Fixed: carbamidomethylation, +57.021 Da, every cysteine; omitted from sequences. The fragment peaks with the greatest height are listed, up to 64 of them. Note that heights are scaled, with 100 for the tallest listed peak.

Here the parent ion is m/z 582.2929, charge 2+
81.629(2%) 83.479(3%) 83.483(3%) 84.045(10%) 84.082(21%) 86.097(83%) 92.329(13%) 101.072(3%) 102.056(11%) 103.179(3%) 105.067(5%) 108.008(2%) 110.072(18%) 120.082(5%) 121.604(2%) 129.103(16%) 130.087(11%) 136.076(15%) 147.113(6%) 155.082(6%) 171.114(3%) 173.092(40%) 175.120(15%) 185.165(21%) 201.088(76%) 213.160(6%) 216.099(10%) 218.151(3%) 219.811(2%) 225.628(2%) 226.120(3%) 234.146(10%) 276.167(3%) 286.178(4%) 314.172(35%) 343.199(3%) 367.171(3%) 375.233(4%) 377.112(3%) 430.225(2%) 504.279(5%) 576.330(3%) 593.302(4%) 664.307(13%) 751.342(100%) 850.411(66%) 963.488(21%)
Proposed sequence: AEIVSCEVTR
Reliability: confident
Next best: none close
Molecular formula: C47H82N14O18S | Theoretical neutral mass: 1162.5652 Da | Precursor mass error: +5.2 ppm | Share of listed intensity explained: 74% | Backbone bonds with an ion: 8 of 9 | Protein: Intercellular adhesion molecule 1 (Tcam1, Q99NB3) | Location: 233-242 | Protein's organism: Mus musculus | Observed mass: 1162.571 Da | Order taken from the database: A1-E2
Assigned peaks: imm(E-18) (84.045); imm(L/I) (86.097); imm(E) (102.056); a2 (173.092); y1 (175.120); int(IV-28) (185.165); b2 (201.088); int(IV) (213.160); y2 (276.167); a3 (286.178); b3 (314.172); y6-18(2+) (367.171); y3 (375.233); int(SCE) (377.112); y4 (504.279); y5 (664.307); y6 (751.342); y7 (850.411); y8 (963.488)

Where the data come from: The sample was sourced from Mus musculus. Recorded for this sample: strain: A20; tumor type: B cell lymphoma; extract: membrane-enriched fraction. Proteolytic enzyme: trypsin. Setup: Q Exactive, HCD.